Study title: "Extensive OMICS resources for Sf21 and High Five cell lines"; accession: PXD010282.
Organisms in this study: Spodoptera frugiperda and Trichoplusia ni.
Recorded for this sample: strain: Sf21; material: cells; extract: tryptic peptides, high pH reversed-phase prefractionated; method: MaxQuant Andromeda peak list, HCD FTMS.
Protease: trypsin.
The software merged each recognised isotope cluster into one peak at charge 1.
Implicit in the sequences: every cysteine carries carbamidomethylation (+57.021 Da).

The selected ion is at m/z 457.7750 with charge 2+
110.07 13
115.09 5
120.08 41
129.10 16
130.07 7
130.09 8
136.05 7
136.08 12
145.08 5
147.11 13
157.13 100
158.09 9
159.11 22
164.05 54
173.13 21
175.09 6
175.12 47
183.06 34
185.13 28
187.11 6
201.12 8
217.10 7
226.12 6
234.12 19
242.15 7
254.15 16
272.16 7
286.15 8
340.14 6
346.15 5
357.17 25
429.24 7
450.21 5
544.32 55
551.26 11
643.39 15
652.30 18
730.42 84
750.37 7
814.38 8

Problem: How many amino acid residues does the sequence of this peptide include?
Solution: The peptide is 9 residues long.

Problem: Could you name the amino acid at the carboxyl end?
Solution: Arginine, symbol R.

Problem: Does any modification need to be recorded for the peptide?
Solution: Nope.

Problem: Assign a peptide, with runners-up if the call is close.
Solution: AISVGALQR [99%]

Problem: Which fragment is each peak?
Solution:
| m/z | ion |
|---|---|
| 157.13 | a2 |
| 158.09 | y1-NH3 |
| 159.11 | SV-CO internal |
| 173.13 | IS-CO internal |
| 175.12 | y1 |
| 185.13 | b2 |
| 187.11 | SV internal |
| 201.12 | IS internal |
| 242.15 | LQ internal |
| 254.15 | b3-H2O |
| 272.16 | b3 |
| 286.15 | y2-NH3 |
| 544.32 | y5 |
| 643.39 | y6 |
| 730.42 | y7 |

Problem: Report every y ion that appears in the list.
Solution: y1, y5, y6 and y7.

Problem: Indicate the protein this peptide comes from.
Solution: Spectrin beta chain, non-erythrocytic 2 (LOC118267743, A0A9R0DMT1, Spodoptera frugiperda), residues 1836 to 1844 (other genes whose proteins hold it: 2).

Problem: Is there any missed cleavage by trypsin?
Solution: Missed cleavages: none.